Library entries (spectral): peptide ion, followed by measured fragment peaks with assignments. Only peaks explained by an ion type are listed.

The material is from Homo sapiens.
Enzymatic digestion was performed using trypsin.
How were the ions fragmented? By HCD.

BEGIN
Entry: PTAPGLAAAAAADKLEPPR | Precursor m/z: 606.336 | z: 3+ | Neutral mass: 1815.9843
| m/z | height % | ion |
| --- | --- | --- |
| 171.112 | 22 | a2 |
| 175.119 | 72 | y1 |
| 181.097 | 74 | b2-H2O |
| 199.108 | 42 | b2 |
| 226.118 | 15 | int(APG) |
| 252.135 | 57 | b3-H2O |
| 268.166 | 18 | int(PGL) |
| 339.202 | 17 | int(APGL) |
| 369.224 | 83 | y3 |
| 410.244 | 13 | int(PGLAA) |
| 481.276 | 12 | int(PGLAAA) |
| 516.624 | 34 | y16+++ |
| 590.318 | 10 | b7-H2O |
| 725.909 | 12 | y15++ |
| 739.444 | 14 | y6 |
| 774.431 | 100 | y16++ |
| 809.948 | 21 | y17++ |
| 854.472 | 13 | y7 |
| 860.475 | 16 | y18++ |
| 996.551 | 18 | y9 |
| 1067.587 | 38 | y10 |
| 1138.609 | 21 | y11 |
| 1209.662 | 18 | y12 |
| 1280.705 | 14 | y13 |
END
Posterior probability: 99%

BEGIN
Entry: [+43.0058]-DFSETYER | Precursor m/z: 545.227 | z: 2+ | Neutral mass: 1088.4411
| m/z | height % | ion |
| --- | --- | --- |
| 207.112 | 6 | int(FS-CO) |
| 235.107 | 31 | int(FS) |
| 278.112 | 2 | a2 |
| 287.134 | 4 | y2-NH3 |
| 300.118 | 2 | int(SET-H2O) |
| 304.160 | 7 | y2 |
| 306.107 | 14 | b2 |
| 318.129 | 2 | int(SET) |
| 375.129 | 10 | b3-H2O |
| 383.670 | 7 | y6-H2O++ |
| 393.140 | 3 | b3 |
| 450.198 | 3 | y3-NH3 |
| 457.205 | 3 | y7-H2O++ |
| 467.224 | 18 | y3 |
| 504.169 | 2 | b4-H2O |
| 550.261 | 2 | y4-H2O |
| 568.271 | 59 | y4 |
| 679.302 | 12 | y5-H2O |
| 697.313 | 45 | y5 |
| 766.334 | 12 | y6-H2O |
| 784.345 | 100 | y6 |
| 913.402 | 3 | y7-H2O |
| 931.411 | 22 | y7 |
END
Posterior probability: 99%